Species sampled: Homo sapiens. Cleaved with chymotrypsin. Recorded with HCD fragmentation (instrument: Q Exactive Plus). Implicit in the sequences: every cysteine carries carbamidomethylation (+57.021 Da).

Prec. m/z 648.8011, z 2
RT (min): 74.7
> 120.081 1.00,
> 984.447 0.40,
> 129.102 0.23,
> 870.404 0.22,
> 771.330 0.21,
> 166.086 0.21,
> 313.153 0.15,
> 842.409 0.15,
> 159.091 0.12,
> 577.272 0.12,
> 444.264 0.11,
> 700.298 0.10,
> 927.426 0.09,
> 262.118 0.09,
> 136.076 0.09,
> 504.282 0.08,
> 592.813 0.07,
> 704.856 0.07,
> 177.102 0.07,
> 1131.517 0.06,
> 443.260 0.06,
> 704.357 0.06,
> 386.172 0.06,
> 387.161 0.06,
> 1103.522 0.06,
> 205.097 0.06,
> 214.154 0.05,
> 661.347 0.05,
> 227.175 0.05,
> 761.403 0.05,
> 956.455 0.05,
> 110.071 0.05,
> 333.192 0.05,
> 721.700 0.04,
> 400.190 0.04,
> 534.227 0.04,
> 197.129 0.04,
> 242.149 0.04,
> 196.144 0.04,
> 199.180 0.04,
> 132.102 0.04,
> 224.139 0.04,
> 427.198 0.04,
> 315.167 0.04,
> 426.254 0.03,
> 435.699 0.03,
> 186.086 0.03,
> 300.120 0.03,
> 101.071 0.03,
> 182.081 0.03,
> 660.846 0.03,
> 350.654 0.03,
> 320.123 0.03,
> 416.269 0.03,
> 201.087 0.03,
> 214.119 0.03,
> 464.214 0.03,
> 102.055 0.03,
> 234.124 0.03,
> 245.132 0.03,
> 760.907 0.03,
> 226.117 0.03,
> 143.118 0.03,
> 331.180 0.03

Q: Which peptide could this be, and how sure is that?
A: RQDGNEAVGGFF, probability 0.99

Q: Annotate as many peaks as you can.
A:
F immonium	120.081
b10	984.447
b8	870.404
b7	771.330
y1	166.086
y2	313.153
a8	842.409
b6	700.298
b9	927.426
internal-GGF	262.118
internal-GF-CO	177.102
b11	1131.517
b7++	386.172
a11	1103.522
internal-GF	205.097
a10	956.455
b3	400.190
y4	427.198
b8++	435.699
Q immonium	101.071
b6++	350.654
internal-EA	201.087
internal-VGG	214.119
b9++	464.214
E immonium	102.055

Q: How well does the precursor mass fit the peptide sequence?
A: Calc. m/z 648.8020, error -1.4 ppm.